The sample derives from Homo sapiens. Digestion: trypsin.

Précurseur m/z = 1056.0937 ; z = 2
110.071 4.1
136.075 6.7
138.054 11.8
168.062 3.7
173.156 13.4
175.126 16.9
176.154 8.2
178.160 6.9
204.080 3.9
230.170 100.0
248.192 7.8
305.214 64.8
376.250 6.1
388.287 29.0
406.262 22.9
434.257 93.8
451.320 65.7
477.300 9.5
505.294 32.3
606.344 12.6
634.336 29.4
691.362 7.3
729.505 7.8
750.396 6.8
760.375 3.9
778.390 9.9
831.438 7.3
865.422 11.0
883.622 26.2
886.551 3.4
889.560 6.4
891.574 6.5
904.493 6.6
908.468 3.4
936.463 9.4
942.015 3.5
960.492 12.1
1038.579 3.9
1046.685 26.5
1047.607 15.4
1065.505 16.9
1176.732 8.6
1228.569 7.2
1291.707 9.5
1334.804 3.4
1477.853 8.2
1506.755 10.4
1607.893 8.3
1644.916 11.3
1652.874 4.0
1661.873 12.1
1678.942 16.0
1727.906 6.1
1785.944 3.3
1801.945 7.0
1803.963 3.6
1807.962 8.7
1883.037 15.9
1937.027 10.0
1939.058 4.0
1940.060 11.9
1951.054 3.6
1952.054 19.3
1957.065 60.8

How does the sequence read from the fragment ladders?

At charge 2+, a precursor m/z of 1056.0937 gives a neutral mass of 2110.173 Da.

y series from the C-terminal end, starting value H2O + H+ (19.018):
y1 451.320: +432.302 = K(+304.21)
y2 883.622: +432.302 = K(+304.21)
y3 1046.685: +163.063 = Y
y? 1477.853: +431.168 = residues not identified by this step
Delta mass, final y ion to intact peptide (MH+): 633.33 = residues not identified by this step

b series, reading in from the N-terminus, initial value a proton (1.007):
b1 434.257: +433.250 = E with the terminal +304.21
b2 505.294: +71.037 = A
b3 634.336: +129.042 = E
b4 691.362: +57.026 = G
b5 778.390: +87.028 = S
b6 865.422: +87.032 = S
b7 936.463: +71.041 = A
b8 1065.505: +129.042 = E
b9 1228.569: +163.064 = Y
Last b -> MH+ - H2O (whole peptide): 864.60 = perhaps K(+304.21) + K(+304.21)

Peptide: (+304.21)-EAEGSSAEYK(+304.21)K(+304.21) | calculated mass: 2110.173 Da.

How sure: 0.99
Peak identities: {"b1": 434.257, "y1": 451.320, "cleaved tag": 305.214, "b2": 505.294, "b3": 634.336, "y3": 1046.685, "y2": 883.622, "a1": 406.262, "b8": 1065.505, "a3": 606.344, "b6": 865.422, "b5": 778.390, "a2": 477.300, "b7": 936.463, "y8": 1477.853, "b4": 691.362, "b9": 1228.569, "a5": 750.396, "immonium Y": 136.075, "b5-H2O": 760.375, "a7": 908.468}